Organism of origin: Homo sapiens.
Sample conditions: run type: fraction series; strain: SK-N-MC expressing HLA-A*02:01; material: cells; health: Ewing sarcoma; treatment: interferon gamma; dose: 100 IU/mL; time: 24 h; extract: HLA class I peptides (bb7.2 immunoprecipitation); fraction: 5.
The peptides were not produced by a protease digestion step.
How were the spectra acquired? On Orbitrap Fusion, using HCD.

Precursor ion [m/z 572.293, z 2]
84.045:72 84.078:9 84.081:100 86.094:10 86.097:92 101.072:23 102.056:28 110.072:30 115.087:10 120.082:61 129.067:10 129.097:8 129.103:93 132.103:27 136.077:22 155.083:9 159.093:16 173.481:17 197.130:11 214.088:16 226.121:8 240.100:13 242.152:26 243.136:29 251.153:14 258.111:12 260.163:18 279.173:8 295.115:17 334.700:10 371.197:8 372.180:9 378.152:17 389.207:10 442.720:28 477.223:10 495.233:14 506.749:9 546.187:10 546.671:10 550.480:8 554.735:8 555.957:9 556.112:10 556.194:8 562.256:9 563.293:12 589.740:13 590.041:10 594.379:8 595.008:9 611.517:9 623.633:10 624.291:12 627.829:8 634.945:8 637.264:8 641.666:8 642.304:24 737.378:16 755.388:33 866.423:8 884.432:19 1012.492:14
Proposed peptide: FM(+15.99)TVFLEQL
Estimated confidence: 99%
Formula: C54H82N10O15S
Monoisotopic mass: 1142.5682 Da
Matched intensity: 49%
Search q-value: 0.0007
Taxon: Homo sapiens
Measured neutral mass: 1142.571 Da
Marked peaks:
132.103  y1 +L
260.163  y2 +Q
389.207  y3 +E
295.115  b2 +FM(+15.99)
495.233  b4 +TV
642.304  b5 +F
755.388  b6 +L
884.432  b7 +E
1012.492  b8 +Q
242.152  y2-H2O
243.136  y2-NH3
371.197  y3-H2O
372.180  y3-NH3
378.152  b3-H2O
477.223  b4-H2O
624.291  b5-H2O
737.378  b6-H2O
866.423  b7-H2O
563.293  prec-H2O++
84.045  immonium E-H2O
86.097  immonium L/I
101.072  immonium Q
102.056  immonium E
120.082  immonium F